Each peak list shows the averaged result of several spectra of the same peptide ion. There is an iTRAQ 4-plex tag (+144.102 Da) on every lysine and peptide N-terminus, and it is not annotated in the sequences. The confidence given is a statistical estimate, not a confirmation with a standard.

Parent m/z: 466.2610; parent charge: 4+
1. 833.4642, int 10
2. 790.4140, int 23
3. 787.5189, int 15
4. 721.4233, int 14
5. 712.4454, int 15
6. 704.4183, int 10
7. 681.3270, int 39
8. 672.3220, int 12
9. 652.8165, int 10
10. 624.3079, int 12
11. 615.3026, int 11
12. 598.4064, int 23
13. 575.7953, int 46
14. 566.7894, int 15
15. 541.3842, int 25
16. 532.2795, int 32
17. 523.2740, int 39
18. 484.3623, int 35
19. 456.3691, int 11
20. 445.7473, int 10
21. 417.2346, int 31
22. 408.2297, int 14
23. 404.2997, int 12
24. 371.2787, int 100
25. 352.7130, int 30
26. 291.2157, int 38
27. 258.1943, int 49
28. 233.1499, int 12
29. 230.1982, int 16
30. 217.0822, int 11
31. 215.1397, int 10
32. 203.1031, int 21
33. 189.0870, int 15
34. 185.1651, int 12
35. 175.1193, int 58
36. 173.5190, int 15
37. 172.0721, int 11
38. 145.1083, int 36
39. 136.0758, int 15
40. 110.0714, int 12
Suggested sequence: ILIGGNSETEQKER
Confidence: near certain
Modifications: only the fixed ones
Elemental formula: C73[13C]6H136N22[15N]2O27
Matched intensity: 75%
Ions assigned:
1. 833.4642, int 10 "y5"
2. 790.4140, int 23 "?"
3. 787.5189, int 15 "?"
4. 721.4233, int 14 "?"
5. 712.4454, int 15 "b6"
6. 704.4183, int 10 "y4"
7. 681.3270, int 39 "y11-NH3++"
8. 672.3220, int 12 "?"
9. 652.8165, int 10 "y10-NH3++"
10. 624.3079, int 12 "y9-NH3++"
11. 615.3026, int 11 "?"
12. 598.4064, int 23 "b5"
13. 575.7953, int 46 "y8++"
14. 566.7894, int 15 "y8-H2O++"
15. 541.3842, int 25 "b4"
16. 532.2795, int 32 "y7++"
17. 523.2740, int 39 "y7-H2O++"
18. 484.3623, int 35 "b3"
19. 456.3691, int 11 "a3"
20. 445.7473, int 10 "?"
21. 417.2346, int 31 "y5++"
22. 408.2297, int 14 "y5-H2O++"
23. 404.2997, int 12 "?"
24. 371.2787, int 100 "b2"
25. 352.7130, int 30 "y4++"
26. 291.2157, int 38 "?"
27. 258.1943, int 49 "b1"
28. 233.1499, int 12 "?"
29. 230.1982, int 16 "a1"
30. 217.0822, int 11 "int SE"
31. 215.1397, int 10 "?"
32. 203.1031, int 21 "?"
33. 189.0870, int 15 "int SE-CO"
34. 185.1651, int 12 "?"
35. 175.1193, int 58 "y1"
36. 173.5190, int 15 "?"
37. 172.0721, int 11 "int GN"
38. 145.1083, int 36 "intact tag"
39. 136.0758, int 15 "?"
40. 110.0714, int 12 "?"

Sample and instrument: Sample source (organism): Plasmodium falciparum. Fragmentation was done with HCD.